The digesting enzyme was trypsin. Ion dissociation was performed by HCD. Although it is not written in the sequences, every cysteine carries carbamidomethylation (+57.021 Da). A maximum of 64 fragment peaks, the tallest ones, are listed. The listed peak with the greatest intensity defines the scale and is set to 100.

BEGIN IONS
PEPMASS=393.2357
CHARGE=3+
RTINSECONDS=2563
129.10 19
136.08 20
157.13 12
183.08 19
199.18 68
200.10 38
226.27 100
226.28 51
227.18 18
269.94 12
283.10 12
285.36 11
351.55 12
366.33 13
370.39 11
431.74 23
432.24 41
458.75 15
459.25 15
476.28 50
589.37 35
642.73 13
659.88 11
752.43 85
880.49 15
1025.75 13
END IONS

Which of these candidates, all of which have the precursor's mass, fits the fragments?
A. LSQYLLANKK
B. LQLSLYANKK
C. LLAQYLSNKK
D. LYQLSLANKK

Candidate C. Count the b and y ions that match: 0 for A, 0 for B, 5 for C and 0 for D.

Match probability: 0.99
Identified fragments: 129.10 [y1-H2O] | 136.08 [immonium Y] | 199.18 [a2] | 200.10 [internal AQ] | 227.18 [b2] | 431.74 [y7-H2O^2] | 432.24 [y7-NH3^2] | 476.28 [y4] | 589.37 [y5] | 752.43 [y6] | 880.49 [y7]